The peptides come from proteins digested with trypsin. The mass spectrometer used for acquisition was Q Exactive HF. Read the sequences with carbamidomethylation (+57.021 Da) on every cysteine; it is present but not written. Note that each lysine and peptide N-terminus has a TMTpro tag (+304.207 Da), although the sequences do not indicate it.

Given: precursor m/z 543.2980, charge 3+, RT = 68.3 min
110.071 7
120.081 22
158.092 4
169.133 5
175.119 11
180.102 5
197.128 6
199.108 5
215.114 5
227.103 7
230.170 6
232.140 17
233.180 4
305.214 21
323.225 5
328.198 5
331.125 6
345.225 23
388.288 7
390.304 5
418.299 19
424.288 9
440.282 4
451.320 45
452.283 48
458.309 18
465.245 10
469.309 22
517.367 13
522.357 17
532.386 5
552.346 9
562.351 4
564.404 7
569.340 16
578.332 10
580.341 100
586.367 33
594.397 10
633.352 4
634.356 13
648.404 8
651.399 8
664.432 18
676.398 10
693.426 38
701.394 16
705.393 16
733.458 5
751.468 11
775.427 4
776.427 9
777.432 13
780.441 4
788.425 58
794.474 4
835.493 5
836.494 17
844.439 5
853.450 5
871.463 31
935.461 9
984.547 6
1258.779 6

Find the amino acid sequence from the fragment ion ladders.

The precursor is at m/z 543.2980, its charge is 3+, and its neutral mass is 1626.872 Da.

Beginning at water plus a proton (19.018), read the y ions from the C-terminus:
y1 175.119: +156.101 = R
y2 232.140: +57.021 = G
y3 345.225: +113.085 = L/I
y4 458.309: +113.084 = L/I
y5 586.367: +128.058 = Q
y6 701.394: +115.027 = D
y7 788.425: +87.031 = S
y8 935.461: +147.036 = M(+15.99)
From: last y ion; to: whole peptide (MH+); difference: 692.42 = an unread stretch

Start at 1.007 (a proton) and follow the b series from the N-terminus:
b1 452.283: +451.276 = F with the terminal +304.21
b2 580.341: +128.058 = Q
b3 693.426: +113.085 = L/I

Answer: the peptide is FQIM[+15.9949]SDQIIGR, with calculated mass 1626.872 Da. Caveat: nothing in these steps tells L from I.

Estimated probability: 99%
Interpreted peaks: 120.08 F immonium, 158.09 y1-NH3, 175.12 y1, 215.11 y2-NH3, 232.14 y2, 305.21 cleaved tag, 328.20 y3-NH3, 331.13 int. SDQ, 345.23 y3, 424.29 a1, 452.28 b1, 458.31 y4, 552.35 a2, 569.34 y5-NH3, 580.34 b2, 586.37 y5, 676.40 b3-NH3, 693.43 b3, 701.39 y6, 788.43 y7, 871.46 y8-CH4SO, 935.46 y8, 984.55 y9-CH4SO